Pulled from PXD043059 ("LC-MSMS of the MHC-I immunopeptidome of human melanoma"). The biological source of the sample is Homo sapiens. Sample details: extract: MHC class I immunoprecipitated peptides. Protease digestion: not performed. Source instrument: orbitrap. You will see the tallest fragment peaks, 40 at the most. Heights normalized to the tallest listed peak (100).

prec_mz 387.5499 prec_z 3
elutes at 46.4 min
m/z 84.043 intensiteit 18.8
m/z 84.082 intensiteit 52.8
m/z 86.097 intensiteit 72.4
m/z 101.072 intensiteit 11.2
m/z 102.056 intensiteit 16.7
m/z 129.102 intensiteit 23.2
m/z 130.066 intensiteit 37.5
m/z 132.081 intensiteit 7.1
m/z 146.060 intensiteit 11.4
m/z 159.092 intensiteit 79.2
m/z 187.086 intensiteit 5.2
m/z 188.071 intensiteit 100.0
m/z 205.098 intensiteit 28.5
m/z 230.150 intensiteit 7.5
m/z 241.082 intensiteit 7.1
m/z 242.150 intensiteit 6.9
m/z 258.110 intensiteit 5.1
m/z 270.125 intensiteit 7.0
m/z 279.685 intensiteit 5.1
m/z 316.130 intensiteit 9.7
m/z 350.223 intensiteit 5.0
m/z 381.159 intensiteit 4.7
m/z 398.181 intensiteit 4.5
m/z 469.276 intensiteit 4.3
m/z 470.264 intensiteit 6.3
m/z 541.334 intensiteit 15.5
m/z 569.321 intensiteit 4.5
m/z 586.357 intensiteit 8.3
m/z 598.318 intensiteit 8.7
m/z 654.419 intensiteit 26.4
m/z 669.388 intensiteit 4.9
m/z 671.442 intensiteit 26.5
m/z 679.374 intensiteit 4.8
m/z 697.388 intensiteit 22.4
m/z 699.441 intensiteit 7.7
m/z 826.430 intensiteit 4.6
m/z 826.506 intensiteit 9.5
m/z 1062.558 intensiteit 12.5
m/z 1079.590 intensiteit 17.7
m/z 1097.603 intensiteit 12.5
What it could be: {"KTKEVIQEW": "55%", "KTKEVLQEW": "40%"}
These differ only by I and L, which have the same mass.
Observed mass: 1159.628 Da
Matched peaks (best match): 205.098 is y1; 230.150 is b2; 586.357 is b5; 699.441 is b6; 350.223 is b6(2+); 187.086 is y1-18; 316.130 is y2-18; 469.276 is b4-18; 470.264 is b4-17; 671.442 is a6; 84.082 is imm. K-17; 86.097 is imm. L/I; 101.072 is imm. Q; 102.056 is imm. E; 159.092 is imm. W